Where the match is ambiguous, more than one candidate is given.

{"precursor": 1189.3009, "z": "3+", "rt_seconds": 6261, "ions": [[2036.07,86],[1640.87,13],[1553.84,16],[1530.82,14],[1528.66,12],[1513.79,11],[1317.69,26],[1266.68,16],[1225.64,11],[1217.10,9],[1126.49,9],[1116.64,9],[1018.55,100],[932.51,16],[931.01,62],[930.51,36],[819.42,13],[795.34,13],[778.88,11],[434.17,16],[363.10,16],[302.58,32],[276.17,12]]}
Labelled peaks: 1266.68 (y10); 1553.84 (y13 +SSI); 1640.87 (y14 +S); 2036.07 (y18); 1018.55 (y18++); 1225.64 (y22++); 1317.69 (y24++ +AL); 276.17 (b2 +FK); 819.42 (b7); 932.51 (b8 +I); 1116.64 (b10 +AL); 1530.82 (b14); 1513.79 (b14-NH3)
Leading candidate: FKTLEEAIALNNSVPQGLSSSIFTQRPETIFK
Posterior probability: 90%
Close rivals: none found
Mods: none; Monoisotopic mass: 3564.8828 Da; Error: -0.5 ppm; Explained intensity: 61%; Protein: aldehyde dehydrogenase (NAD(+)) (KK1_034839, A0A151RMA7); Species: Cajanus cajan; Precursor neutral mass: 3564.881 Da; Residues the ladder does not order: F1-K2, T3-A7, A9-L10, N11-V14, P15-L18, S20-I22, F23-K32

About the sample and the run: Material from Cajanus cajan was analysed. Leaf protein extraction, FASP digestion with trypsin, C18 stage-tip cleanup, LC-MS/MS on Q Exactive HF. Recorded for this sample: material: leaf. Proteolysis: trypsin. Instrument of acquisition: Q Exactive HF.